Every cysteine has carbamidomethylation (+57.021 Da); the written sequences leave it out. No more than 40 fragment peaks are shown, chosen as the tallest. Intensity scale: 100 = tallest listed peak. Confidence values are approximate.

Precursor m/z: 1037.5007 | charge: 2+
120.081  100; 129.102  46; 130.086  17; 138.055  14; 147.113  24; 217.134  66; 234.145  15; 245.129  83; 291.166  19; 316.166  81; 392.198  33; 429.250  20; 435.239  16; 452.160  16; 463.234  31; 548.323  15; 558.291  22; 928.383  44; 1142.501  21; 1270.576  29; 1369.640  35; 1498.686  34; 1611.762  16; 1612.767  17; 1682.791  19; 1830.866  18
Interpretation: FPFALEVQTLPQTCEGSK with a sodium ion in place of a proton (+21.982 Da) (unlocalised)
How sure: good
Taxon: Equus caballus | Measured neutral mass: 2072.987 Da
Annotation: y1 (147.113) | y2 (234.145) | y3 (291.166) | y8 (928.383) | y11 (1270.576) | y12 (1369.640) | y13 (1498.686) | y14 (1611.762) | y15 (1682.791) | b2 (245.129) | b3 (392.198) | b4 (463.234) | y1-H2O (129.102) | y1-NH3 (130.086) | a2 (217.134) | a4 (435.239) | int PFA (316.166) | int PFAL (429.250) | int PFALE (558.291) | imm(F) (120.081) | y14 isotope (1612.767)

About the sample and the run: The sample was sourced from Equus caballus. Proteins were subjected to digestion with trypsin. Note that the instrument was Q Exactive.